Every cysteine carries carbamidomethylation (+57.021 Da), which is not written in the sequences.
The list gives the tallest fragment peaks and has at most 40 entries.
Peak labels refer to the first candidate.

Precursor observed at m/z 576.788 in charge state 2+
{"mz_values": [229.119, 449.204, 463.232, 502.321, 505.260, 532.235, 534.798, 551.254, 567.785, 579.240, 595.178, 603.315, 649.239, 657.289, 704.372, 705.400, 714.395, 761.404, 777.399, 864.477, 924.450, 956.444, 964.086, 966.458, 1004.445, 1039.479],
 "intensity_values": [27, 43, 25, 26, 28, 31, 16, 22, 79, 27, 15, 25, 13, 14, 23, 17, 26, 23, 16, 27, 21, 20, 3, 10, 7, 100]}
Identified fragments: y6 (603.315), y7 +T (704.372), y8 +G (761.404), y9 +Y (924.450), y10 +D (1039.479), b2 +LD (229.119), b4 +YG (449.204), b5-H2O (532.235), precursor-H2O 2+ (567.785)
ID: LDYGTAAANTR (99%)
Modifications: none; Molecular formula: C48H77N15O18; Intensity explained: 54%; Bond coverage: 5 of 10; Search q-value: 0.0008; Observed mass: 1151.561 Da; Residues the ladder does not order: A6-R11

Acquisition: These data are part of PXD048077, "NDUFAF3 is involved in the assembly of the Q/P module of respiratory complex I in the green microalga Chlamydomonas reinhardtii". The biological material was derived from Chlamydomonas reinhardtii. The study asks how mitochondrial complex I, including the ferredoxin bridge and carbonic anhydrase domain, is assembled in Chlamydomonas reinhardtii, focusing on the assembly factor NDUFAF3. Mitochondria from a strain with C-terminally 3xFLAG-tagged NDUFAF3 were used for anti-FLAG immunoprecipitations, compared with wild-type mitochondria. Protein G immunoprecipitations with or without TYKY antibodies were also run, and interacting proteins were identified by mass spectrometry. The sample: material: purified mitochondria; extract: immunoprecipitation eluate. Proteins were digested with trypsin. Which instrument? Q Exactive.